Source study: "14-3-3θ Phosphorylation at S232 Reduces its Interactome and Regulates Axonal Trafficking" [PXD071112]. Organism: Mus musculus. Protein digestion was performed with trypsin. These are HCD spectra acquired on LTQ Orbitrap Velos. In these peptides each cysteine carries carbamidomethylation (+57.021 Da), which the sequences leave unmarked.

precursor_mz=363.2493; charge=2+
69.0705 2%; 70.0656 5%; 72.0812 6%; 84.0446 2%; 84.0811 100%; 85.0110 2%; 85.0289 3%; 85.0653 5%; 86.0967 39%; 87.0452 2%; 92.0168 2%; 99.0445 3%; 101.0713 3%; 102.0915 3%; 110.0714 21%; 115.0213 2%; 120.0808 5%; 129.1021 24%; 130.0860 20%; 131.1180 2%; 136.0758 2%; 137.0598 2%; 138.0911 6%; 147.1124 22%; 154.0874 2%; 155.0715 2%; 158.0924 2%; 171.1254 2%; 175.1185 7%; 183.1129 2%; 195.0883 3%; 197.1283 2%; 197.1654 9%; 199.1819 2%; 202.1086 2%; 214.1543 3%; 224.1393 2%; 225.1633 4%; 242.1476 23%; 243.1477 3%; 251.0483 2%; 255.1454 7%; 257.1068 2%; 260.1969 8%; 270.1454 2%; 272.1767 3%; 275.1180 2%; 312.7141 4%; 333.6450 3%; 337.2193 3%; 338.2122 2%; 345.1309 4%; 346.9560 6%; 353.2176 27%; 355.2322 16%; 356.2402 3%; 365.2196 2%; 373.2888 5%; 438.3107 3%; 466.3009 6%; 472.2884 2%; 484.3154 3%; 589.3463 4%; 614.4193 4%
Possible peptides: {"(+26)-GILVGIK": "possible", "(+26)-GLLVGLK": "possible"}
Leucine and isoleucine cannot be told apart here.
Neutral mass: 724.484 Da
Assignments for the leading candidate: {"72.0812": "immonium V", "84.0446": "b_1+", "84.0811": "immonium K-NH3", "86.0967": "immonium L/I", "129.1021": "y_1-H2O+", "130.0860": "y_1-NH3+", "147.1124": "y_1+", "197.1283": "b_2+", "260.1969": "y_2+", "438.3107": "a_5+", "466.3009": "b_5+"}